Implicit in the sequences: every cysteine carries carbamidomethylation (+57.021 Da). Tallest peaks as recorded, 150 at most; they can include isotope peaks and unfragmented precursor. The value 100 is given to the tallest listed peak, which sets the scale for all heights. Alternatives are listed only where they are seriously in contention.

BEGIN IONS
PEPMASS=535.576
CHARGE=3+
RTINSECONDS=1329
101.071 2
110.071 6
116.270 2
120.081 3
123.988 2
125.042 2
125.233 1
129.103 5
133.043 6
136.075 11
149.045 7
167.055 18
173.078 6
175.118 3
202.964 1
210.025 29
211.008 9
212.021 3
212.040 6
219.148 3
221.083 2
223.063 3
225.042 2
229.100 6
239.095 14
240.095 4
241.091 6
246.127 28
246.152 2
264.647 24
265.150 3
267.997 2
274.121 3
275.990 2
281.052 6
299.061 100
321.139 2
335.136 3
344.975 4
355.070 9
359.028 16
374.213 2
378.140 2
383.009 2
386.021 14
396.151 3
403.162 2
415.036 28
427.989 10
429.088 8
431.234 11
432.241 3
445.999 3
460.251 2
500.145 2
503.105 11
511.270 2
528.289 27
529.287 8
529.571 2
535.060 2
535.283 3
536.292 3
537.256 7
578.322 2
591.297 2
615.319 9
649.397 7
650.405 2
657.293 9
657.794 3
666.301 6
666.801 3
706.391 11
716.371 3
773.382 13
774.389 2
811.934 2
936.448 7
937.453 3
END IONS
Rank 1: CLEEHYGTSPGQAR
Reliability: 0.99
Modified residues: only the fixed ones | Elemental formula: C66H101N21O24S | Monoisotopic mass: 1603.7049 Da | Intensity explained: 36% | Backbone bonds with an ion: 12 of 13 | Species: Homo sapiens | Neutral mass: 1603.706 Da | Order not fixed by the main ion series: C1-L2
Fragment matches: 246.13 -> a2; 528.29 -> y5; 264.65 -> y5++; 773.38 -> y8; 136.08 -> Imm-Y; 431.23 -> y4; 657.29 -> y12-H2O++; 615.32 -> y6; 529.29 -> y5 iso1; 936.45 -> y9; 537.26 -> y10++; 133.04 -> a1; 666.30 -> y12++; 110.07 -> Imm-H; 657.79 -> y12-H2O++ iso1; 175.12 -> y1; 396.15 -> int. EEH; 716.37 -> y7; 274.12 -> b2; 265.15 -> y5++ iso1; 432.24 -> y4 iso1; 937.45 -> y9 iso1; 335.14 -> b5++; 666.80 -> y12++ iso1; 774.39 -> y8 iso1; 246.15 -> y2; 529.57 -> parent-H2O+++; 378.14 -> int. EEH-H2O; 374.21 -> y3; 403.16 -> b3; 101.07 -> Imm-Q

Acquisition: The origin of the sample is Homo sapiens. Sample details: strain: HUVEC; material: endothelial cell lysate immunoprecipitate; genotype: wild-type p130Cas overexpression; treatment: VEGF; time: 60 min; extract: p130Cas IP; method: nanoLC-MS/MS Q Exactive, label-free DDA. Proteolytic enzyme: trypsin. Ion dissociation was performed by HCD.